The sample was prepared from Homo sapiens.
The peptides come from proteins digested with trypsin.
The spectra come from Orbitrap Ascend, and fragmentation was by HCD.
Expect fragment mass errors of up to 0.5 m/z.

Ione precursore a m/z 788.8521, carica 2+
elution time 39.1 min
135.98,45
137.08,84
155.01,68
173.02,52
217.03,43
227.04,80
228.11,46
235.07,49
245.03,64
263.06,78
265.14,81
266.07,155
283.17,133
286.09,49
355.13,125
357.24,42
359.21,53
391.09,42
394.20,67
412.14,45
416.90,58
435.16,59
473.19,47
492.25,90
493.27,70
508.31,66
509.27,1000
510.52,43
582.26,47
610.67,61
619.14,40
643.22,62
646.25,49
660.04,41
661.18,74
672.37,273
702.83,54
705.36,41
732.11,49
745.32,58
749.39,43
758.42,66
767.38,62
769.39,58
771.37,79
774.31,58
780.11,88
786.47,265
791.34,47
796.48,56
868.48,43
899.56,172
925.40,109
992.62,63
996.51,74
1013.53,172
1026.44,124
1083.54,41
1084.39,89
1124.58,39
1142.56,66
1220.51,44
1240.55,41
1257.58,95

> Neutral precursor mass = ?
1575.690 Da. Working: subtract the proton mass 1.00728 from the m/z, then multiply by 2.

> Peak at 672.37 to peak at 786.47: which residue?
With a residue mass of 114.04, asparagine (N) matches the gap of 114.10.

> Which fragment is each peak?
imm(Y) = 135.98, y1-H2O = 137.08, b2 = 173.02, y2-H2O = 265.14, y2-NH3 = 266.07, y2 = 283.17, y3-H2O = 394.20, y3 = 412.14, b4 = 435.16, y4-NH3 = 492.25, y4 = 509.27, b6-NH3 = 661.18, y5 = 672.37, y11++ = 702.83, y6-NH3 = 769.39, b7-NH3 = 774.31, prec-H2O++ = 780.11, y6 = 786.47, b7 = 791.34, y7 = 899.56, y8-NH3 = 996.51, y8 = 1013.53, y9-H2O = 1124.58, y9 = 1142.56, y10-NH3 = 1240.55, y10 = 1257.58

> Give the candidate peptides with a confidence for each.
GDFDENLNYPEQK(+8)
Reliability: 0.99

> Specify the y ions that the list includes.
y2, y3, y4, y5, y6, y7, y8, y9, y10 and y11.

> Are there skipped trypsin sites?
It has none.